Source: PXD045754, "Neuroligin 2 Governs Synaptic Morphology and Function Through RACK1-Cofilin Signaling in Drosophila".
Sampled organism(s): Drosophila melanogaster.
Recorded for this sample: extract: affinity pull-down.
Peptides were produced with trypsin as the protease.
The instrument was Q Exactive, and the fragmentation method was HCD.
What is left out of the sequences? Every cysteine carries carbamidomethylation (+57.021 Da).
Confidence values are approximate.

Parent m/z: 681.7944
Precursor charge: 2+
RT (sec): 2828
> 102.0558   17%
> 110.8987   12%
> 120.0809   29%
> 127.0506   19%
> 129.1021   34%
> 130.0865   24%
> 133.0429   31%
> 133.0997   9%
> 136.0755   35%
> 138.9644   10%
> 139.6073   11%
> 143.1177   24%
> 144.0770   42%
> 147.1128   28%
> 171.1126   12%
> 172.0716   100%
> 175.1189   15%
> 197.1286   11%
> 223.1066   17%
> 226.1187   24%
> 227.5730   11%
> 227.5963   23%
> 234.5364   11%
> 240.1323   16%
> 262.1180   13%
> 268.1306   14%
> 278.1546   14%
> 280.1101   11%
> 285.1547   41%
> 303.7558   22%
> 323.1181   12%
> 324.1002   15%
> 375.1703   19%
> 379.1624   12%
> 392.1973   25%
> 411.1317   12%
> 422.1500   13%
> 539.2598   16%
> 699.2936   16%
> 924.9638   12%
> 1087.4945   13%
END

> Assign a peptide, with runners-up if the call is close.
- NGLESYCFNMK, secure

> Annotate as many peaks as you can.
102.06 = Imm-E | 120.08 = Imm-F | 129.10 = y1-H2O | 130.09 = y1-NH3 | 133.04 = Imm-C(cam) | 136.08 = Imm-Y | 143.12 = internal-GL-CO | 144.08 = a2 | 147.11 = y1 | 171.11 = internal-GL | 172.07 = b2 | 262.12 = internal-FN | 268.13 = b3-NH3 | 278.15 = y2 | 285.15 = b3 | 324.10 = internal-YC | 375.17 = y3-NH3 | 392.20 = y3 | 411.13 = internal-SYC | 422.15 = internal-CFN | 539.26 = y4 | 699.29 = y5

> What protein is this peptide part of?
Heat shock 70 kDa protein cognate 4 (Hsc70-4, P11147), residues 540 to 550.

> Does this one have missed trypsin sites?
No.

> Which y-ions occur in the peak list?
y1, y2, y3, y4 and y5.